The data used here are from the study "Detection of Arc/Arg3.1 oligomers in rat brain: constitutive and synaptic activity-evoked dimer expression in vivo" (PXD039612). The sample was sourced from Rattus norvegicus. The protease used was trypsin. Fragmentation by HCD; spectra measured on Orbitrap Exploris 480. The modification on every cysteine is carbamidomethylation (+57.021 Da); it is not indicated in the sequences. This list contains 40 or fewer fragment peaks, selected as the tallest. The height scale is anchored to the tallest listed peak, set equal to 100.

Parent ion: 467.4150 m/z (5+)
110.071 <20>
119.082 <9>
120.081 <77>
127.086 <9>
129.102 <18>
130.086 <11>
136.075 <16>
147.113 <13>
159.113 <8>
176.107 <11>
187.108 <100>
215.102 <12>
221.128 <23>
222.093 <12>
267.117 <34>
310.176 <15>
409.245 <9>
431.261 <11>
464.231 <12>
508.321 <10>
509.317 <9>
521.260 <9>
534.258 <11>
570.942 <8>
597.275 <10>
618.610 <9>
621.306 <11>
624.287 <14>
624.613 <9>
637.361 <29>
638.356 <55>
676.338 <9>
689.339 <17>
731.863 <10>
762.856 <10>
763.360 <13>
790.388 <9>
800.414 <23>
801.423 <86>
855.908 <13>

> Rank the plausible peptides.
DVFTCSVM[+15.9949]HEALHNHYTQK
Reliability: very high

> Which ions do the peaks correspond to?
187.108: a2
120.081: F immonium
110.071: H immonium
129.102: y1-H2O
689.339: y11(2+)
136.075: Y immonium
624.287: y15(3+)
763.360: y12(2+) isotope
855.908: y14(2+)
147.113: y1
215.102: b2
464.231: y7(2+)
130.086: y1-NH3
762.856: y12(2+)
676.338: y5
790.388: y6
570.942: y14(3+)

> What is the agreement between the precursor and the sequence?
Compared with the calculated m/z (467.4146), the error amounts to +0.9 ppm.

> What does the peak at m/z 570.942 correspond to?
m/z 570.942 is labelled y14(3+), which refers to the last 14 residues (SVMHEALHNHYTQK), charge 3+.